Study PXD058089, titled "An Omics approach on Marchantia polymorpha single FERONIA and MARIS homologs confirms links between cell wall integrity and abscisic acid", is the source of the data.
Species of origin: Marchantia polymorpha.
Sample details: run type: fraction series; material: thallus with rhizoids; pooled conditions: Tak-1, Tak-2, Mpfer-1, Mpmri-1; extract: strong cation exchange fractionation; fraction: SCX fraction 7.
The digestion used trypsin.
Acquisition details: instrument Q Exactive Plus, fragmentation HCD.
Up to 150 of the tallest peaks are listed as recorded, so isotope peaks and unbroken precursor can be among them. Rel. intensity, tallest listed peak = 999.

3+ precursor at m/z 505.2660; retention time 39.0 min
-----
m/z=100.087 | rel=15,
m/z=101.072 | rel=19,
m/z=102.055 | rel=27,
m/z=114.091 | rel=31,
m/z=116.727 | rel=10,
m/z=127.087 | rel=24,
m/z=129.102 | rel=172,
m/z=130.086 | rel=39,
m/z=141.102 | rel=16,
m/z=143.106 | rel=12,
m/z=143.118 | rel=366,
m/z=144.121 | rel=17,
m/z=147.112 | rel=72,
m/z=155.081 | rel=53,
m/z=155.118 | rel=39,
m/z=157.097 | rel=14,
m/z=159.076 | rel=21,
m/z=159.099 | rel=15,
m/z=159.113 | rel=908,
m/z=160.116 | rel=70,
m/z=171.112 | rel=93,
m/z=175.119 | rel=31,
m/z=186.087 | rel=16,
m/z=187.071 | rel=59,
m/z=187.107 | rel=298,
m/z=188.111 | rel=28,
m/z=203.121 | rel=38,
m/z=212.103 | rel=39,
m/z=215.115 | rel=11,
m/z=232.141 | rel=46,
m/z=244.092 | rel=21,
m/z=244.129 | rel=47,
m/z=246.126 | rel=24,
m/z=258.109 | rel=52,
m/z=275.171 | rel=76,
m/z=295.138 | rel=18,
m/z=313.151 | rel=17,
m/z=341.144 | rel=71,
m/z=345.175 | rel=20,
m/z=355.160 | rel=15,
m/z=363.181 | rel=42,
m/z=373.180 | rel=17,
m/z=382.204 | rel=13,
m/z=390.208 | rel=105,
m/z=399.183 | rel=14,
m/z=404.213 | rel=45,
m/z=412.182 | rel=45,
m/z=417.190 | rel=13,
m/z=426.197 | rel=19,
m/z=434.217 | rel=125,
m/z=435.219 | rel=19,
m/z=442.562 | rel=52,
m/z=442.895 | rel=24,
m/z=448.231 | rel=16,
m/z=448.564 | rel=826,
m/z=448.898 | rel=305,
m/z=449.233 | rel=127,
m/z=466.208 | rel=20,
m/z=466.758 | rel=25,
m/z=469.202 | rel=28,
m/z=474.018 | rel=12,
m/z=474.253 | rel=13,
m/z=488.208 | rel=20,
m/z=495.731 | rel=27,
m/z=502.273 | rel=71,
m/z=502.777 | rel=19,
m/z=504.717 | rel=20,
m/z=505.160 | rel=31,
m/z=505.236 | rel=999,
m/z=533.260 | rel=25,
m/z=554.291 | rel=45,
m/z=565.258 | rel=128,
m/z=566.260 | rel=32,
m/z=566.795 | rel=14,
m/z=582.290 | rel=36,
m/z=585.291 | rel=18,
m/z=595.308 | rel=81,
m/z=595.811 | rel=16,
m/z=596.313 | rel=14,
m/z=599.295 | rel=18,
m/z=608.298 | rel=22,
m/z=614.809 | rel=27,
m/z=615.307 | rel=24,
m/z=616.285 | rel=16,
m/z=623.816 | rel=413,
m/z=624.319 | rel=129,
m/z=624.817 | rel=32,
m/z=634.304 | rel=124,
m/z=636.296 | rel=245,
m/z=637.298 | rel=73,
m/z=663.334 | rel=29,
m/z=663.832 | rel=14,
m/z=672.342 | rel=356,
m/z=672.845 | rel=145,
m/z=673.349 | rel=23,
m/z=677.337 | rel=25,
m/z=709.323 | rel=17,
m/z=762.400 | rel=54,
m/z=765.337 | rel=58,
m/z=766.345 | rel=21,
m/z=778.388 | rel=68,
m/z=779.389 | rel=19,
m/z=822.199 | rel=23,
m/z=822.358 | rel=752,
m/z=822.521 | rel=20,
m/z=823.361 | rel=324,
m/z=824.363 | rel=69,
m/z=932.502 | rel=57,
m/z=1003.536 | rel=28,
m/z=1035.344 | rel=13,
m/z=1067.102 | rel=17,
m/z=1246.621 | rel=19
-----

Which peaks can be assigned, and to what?
147.112	y1
275.171	y3
404.213	y4
533.260	y5
634.304	y6
762.400	y7
932.502	y9
466.758	y9²⁺
1003.536	y10
502.273	y10²⁺
566.795	y11²⁺
595.308	y12²⁺
1246.621	y13
623.816	y13²⁺
672.342	y14²⁺
448.564	y14³⁺
171.112	b2
382.204	b5
582.290	b7
129.102	y1-H2O
130.086	y1-NH3
614.809	y13-H2O²⁺
663.334	y14-H2O²⁺
143.118	a2
554.291	a7
212.103	internal-PGG
244.092	internal-GGE
258.109	internal-GEA
341.144	internal-PGGE
412.182	internal-PGGEA
469.202	internal-PGGEAG
102.055	imm E
144.121	a2 13C
448.898	y14³⁺ 13C
449.233	y14³⁺ 13C2
502.777	y10²⁺ 13C
595.811	y12²⁺ 13C
596.313	y12²⁺ 13C2
615.307	y13-H2O²⁺ 13C
624.319	y13²⁺ 13C
624.817	y13²⁺ 13C2
663.832	y14-H2O²⁺ 13C
672.845	y14²⁺ 13C
673.349	y14²⁺ 13C2

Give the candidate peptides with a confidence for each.
GLPGGEAGLKTEEGAK
ID confidence: 99%
Other contenders: none close